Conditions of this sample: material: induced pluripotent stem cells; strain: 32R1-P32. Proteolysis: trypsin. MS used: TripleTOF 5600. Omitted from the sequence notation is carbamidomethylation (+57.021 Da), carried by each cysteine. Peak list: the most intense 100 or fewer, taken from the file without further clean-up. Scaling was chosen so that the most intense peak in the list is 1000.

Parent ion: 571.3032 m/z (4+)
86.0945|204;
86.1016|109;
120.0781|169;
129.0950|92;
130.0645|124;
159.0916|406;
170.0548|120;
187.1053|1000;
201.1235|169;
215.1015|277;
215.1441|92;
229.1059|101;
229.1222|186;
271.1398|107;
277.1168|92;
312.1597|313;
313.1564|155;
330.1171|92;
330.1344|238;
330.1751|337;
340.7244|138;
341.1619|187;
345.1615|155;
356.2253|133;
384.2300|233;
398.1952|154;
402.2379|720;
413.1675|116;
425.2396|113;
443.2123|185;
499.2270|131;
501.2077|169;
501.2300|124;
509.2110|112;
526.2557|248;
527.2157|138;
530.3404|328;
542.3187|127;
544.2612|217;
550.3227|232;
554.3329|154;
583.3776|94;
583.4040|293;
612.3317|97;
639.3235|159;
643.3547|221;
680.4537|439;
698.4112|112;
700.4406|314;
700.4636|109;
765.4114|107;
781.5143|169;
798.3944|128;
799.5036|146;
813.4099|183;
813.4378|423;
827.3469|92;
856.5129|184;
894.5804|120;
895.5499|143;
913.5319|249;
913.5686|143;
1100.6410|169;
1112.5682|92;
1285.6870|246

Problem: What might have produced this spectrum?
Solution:
* DVDLTLPGWGEWGGVGLKPSAK (prob. 0.90)

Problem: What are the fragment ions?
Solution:
- imm(L/I), 86.0945
- imm(W), 159.0916
- a2, 187.1053
- y2-NH3, 201.1235
- b2, 215.1015
- y6(3+), 215.1441
- int(GGVG), 271.1398
- b3, 330.1344
- int(PGW), 341.1619
- y4-H2O, 384.2300
- y4, 402.2379
- b4, 443.2123
- b5-H2O, 526.2557
- y5, 530.3404
- b5, 544.2612
- y11(2+), 550.3227
- b6-H2O, 639.3235
- y13(2+), 643.3547
- y7, 700.4406
- y8, 799.5036
- y16(2+), 813.4378
- y9, 856.5129
- y10-H2O, 895.5499
- y10, 913.5319
- y13, 1285.6870